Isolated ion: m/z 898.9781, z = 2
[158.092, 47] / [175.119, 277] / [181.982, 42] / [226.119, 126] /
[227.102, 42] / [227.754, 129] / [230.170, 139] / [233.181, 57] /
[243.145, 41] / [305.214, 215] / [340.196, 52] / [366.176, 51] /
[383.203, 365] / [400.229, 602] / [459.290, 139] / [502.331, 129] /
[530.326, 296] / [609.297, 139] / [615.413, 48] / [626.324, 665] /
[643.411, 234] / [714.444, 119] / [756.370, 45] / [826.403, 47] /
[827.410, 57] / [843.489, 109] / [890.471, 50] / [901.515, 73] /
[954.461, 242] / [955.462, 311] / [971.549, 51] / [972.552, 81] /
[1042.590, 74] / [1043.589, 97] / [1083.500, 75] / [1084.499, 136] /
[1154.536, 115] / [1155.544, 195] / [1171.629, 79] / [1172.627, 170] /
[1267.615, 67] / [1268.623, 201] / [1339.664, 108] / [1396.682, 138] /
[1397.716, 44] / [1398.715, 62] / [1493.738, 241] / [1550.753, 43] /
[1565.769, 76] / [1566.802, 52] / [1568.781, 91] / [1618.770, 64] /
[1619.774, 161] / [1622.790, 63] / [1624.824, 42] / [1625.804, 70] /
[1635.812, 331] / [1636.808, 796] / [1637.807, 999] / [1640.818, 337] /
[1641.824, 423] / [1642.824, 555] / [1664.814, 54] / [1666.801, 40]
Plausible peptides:
#1 [+304.2071]-PGALAEGAAEPEPQR (99%)
Molecular formula: C71[13C]7H126N20[15N]2O26
Monoisotopic mass: 1795.9389 Da
Bond coverage: 10 of 14
Taxon: Homo sapiens
Precursor neutral mass: 1795.942 Da
Assigned peaks: 175.119 (y1), 400.229 (y3), 626.324 (y5), 826.403 (y7), 954.461 (y9), 1083.500 (y10), 1154.536 (y11), 1267.615 (y12), 459.290 (b2), 530.326 (b3), 643.411 (b4), 714.444 (b5), 843.489 (b6), 971.549 (b8), 1042.590 (b9), 1171.629 (b10), 1397.716 (b12), 158.092 (y1-NH3), 383.203 (y3-NH3), 609.297 (y5-NH3), 502.331 (a3), 615.413 (a4), 890.471 (prec-NH3++), 305.214 (tag ion), 1398.715 (b12 iso1)

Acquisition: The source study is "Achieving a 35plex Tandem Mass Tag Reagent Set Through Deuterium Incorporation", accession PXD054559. Sample source (organism): Homo sapiens. The sample: material: cells. The digestion used trypsin. For these spectra the fragmentation method was HCD.